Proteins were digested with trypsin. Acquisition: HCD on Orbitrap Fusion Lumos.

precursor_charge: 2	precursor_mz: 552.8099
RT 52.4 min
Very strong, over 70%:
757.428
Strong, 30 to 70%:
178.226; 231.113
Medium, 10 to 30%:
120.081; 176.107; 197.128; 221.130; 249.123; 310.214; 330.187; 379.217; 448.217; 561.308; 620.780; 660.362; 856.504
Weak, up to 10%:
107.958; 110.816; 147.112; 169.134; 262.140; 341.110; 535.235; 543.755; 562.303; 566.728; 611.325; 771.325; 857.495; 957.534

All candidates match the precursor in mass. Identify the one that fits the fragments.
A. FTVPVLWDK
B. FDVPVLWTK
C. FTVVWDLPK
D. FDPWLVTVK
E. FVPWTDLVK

FTVPVLWDK, listed as A. Matching b and y ions: 10 for A, 2 for B, 6 for C, 2 for D and 2 for E.

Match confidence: 0.99
Labelled peaks:
Imm-F 120.081
y1 147.112
int VP-CO 169.134
int VP 197.128
a2 221.130
b2-H2O 231.113
b2 249.123
y2 262.140
int PVL 310.214
b3-H2O 330.187
y6^2 379.217
y3 448.217
y4 561.308
y5 660.362
y6 757.428
y7 856.504
y8 957.534